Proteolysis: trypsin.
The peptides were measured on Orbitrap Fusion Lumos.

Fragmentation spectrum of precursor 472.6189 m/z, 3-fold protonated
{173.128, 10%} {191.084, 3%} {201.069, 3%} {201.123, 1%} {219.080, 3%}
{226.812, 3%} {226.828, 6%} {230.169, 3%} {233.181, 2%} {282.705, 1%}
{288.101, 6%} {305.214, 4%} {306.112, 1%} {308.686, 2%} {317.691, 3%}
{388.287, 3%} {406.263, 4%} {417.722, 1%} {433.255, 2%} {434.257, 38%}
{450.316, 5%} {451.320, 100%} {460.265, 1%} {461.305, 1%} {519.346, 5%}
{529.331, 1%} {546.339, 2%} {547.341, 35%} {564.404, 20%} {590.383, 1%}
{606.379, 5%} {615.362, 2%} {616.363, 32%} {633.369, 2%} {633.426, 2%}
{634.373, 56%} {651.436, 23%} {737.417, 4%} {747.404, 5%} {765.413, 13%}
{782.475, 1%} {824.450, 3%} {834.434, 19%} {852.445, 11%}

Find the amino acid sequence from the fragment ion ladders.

The uncharged mass of the precursor at m/z 472.6189 (3+) is 1414.835 Da.

From a start of water plus a proton (19.018), the y ions read from the C-terminal end:
y1 451.320: +432.302 = K(+304.21)
y2 564.404: +113.084 = L/I
y3 651.436: +87.032 = S
y4 782.475: +131.039 = M
The last y ion falls 633.37 short of MH+, which corresponds to an unassigned stretch

b series, reading in from the N-terminus, initial value a proton (1.007):
b1 434.257: +433.250 = E with the terminal +304.21
b2 547.341: +113.084 = L/I
b3 634.373: +87.032 = S
b4 765.413: +131.040 = M
b5 852.445: +87.032 = S
Remainder from the last b ion to MH+ minus water: 545.39 = a gap that may be K(+304.21) + L/I (this step gives no order)

Answer: the peptide is [+304.2071]-EISMSIK[+304.2071], with calculated mass 1414.835 Da. These steps cannot tell L from I.

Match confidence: almost certain
Annotation: int. IS-CO = 173.13, int. SM-CO = 191.08, int. SM-H2O = 201.07, int. IS = 201.12, int. SM = 219.08, y2²⁺ = 282.71, int. SMS-H2O = 288.10, tag ion = 305.21, int. SMS = 306.11, a1 = 406.26, b1 = 434.26, y1 = 451.32, a2 = 519.35, b2-H2O = 529.33, b2 = 547.34, y2 = 564.40, a3 = 606.38, b3-H2O = 616.36, y3-H2O = 633.43, b3 = 634.37, y3 = 651.44, a4 = 737.42, b4-H2O = 747.40, b4 = 765.41, y4 = 782.48, a5 = 824.45, b5-H2O = 834.43, b5 = 852.45